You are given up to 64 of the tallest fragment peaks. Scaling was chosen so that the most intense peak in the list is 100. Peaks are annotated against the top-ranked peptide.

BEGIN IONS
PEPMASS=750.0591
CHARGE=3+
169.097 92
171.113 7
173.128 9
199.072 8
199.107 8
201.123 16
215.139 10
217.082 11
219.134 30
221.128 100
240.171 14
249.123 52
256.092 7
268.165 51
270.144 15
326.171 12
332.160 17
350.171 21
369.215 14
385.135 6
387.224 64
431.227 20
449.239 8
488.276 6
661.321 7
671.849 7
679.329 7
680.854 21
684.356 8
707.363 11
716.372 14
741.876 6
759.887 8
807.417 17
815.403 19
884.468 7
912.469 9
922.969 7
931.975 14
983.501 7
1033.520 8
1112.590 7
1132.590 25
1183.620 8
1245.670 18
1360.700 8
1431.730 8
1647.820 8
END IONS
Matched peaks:
ion	m/z
int PA	169.097
int AV	171.113
int SE-H2O	199.072
int TP	199.107
y2-H2O+	201.123
int LT	215.139
int SE	217.082
y2+	219.134
a2+	221.128
b2+	249.123
int PAV	268.165
int TPA	270.144
int PEV	326.171
b3-H2O+	332.160
b3+	350.171
y4-H2O+	369.215
y4+	387.224
b4-H2O+	431.227
b4+	449.239
y5+	488.276
b6-H2O+	661.321
b12-H2O++	671.849
b6+	679.329
b12++	680.854
b13-H2O++	707.363
b13++	716.372
b14++	759.887
b7+	807.417
b15-H2O++	815.403
b17-NH3++	922.969
b9+	1033.520
b10+	1132.590
b11+	1245.670
b12+	1360.700
b13+	1431.730
b15+	1647.820
Interpretation: TFTVTEKPEVIDASELTPAVT (prob. 99%)
PTMs: none; Formula: C100H162N22O36; Calculated monoisotopic mass: 2247.1522 Da; Intensity explained: 88%; Backbone bonds with an ion: 15 of 20; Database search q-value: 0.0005; From protein: Immunoglobulin G-binding protein G (spg, P06654); Position in protein: 277-297; Species: Streptococcus sp.; Peptide ends: one end was not made by the enzyme

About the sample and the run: The sample comes from Mus musculus. Experimental condition: material: brain. Digestion was done with trypsin. The peptides were measured on Q Exactive.